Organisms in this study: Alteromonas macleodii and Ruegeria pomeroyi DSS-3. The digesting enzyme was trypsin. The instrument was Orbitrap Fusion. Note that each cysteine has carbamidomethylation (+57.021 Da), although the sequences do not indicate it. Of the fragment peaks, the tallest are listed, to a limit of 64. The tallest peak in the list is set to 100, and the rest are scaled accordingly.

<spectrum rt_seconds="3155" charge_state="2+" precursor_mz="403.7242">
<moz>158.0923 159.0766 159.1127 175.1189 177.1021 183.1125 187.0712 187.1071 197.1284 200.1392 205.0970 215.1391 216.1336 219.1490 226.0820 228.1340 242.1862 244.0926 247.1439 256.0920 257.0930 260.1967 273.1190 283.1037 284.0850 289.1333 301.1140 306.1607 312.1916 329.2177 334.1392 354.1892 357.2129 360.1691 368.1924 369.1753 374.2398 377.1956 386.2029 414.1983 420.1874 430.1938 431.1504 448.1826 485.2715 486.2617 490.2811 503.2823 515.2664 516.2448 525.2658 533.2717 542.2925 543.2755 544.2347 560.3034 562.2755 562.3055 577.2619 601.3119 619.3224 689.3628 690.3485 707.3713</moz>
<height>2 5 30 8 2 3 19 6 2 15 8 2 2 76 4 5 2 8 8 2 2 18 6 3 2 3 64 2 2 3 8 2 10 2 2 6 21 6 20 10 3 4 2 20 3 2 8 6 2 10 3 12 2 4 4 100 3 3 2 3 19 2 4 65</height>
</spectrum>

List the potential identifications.
1. VFGENIK - 0.99

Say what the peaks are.
* 159.0766 = int. GE-CO
* 177.1021 = int. FG-CO
* 187.0712 = int. GE
* 200.1392 = int. NI-CO
* 205.0970 = int. FG
* 219.1490 = a2+
* 226.0820 = int. EN-H2O
* 228.1340 = int. NI
* 242.1862 = y2-H2O+
* 244.0926 = int. EN
* 247.1439 = b2+
* 260.1967 = y2+
* 283.1037 = int. GEN-H2O
* 301.1140 = int. GEN
* 334.1392 = int. FGE
* 354.1892 = y6++
* 357.2129 = y3-NH3+
* 374.2398 = y3+
* 414.1983 = int. GENI
* 448.1826 = int. FGEN
* 485.2715 = y4-H2O+
* 503.2823 = y4+
* 542.2925 = y5-H2O+
* 543.2755 = y5-NH3+
* 560.3034 = y5+
* 689.3628 = y6-H2O+
* 690.3485 = y6-NH3+
* 707.3713 = y6+

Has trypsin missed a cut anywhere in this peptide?
It has none.

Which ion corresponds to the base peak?
The peak at m/z 560.3034 is y5+: the last 5 residues (GENIK), charge 1+.